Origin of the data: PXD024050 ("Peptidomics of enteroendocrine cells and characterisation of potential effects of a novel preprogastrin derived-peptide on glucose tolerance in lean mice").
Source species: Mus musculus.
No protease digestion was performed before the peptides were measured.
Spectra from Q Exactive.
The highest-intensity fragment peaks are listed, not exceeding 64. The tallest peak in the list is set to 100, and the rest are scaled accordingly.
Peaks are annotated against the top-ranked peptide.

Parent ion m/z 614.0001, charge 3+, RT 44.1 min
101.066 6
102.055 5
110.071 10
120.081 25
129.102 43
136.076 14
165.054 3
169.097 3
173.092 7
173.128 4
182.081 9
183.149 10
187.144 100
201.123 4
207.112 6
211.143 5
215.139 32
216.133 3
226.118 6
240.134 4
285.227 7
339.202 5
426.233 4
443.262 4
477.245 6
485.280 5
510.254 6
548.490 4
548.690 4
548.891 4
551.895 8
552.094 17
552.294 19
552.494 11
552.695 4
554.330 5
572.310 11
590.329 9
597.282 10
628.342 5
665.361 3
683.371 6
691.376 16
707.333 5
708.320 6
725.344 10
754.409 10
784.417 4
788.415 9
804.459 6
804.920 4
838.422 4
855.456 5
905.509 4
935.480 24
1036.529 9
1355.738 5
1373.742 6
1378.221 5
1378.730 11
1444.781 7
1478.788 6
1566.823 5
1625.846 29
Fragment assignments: Imm-E 102.055 | Imm-F 120.081 | Imm-Y 136.076 | y1 182.081 | int(PI-CO) 183.149 | a2 187.144 | int(PI) 211.143 | b2 215.139 | int(SK) 216.133 | int(PIQ) 339.202 | int(PIQS) 426.233 | int(SNKI) 443.262 | int(FSNK) 477.245 | y4 510.254 | int(PIQSK) 554.330 | y5 597.282 | int(PIQSKE) 683.371 | b6 691.376 | y6-H2O 707.333 | y6-NH3 708.320 | y6 725.344 | b7 804.459 | y14-NH3++ 804.920 | y7 838.422 | b8 905.509 | y8 935.480 | y9 1036.529 | y12-H2O 1373.742 | y13 1478.788 | y14 1625.846
Possible identities:
- TLFSNKITPIQSKEAY (firm, 99%)
PTMs: none; Formula: C84H134N20O26; Theoretical neutral mass: 1838.9778 Da; Precursor mass error: +0.4 ppm; Explained intensity: 58%; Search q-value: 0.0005; Taxon: Mus musculus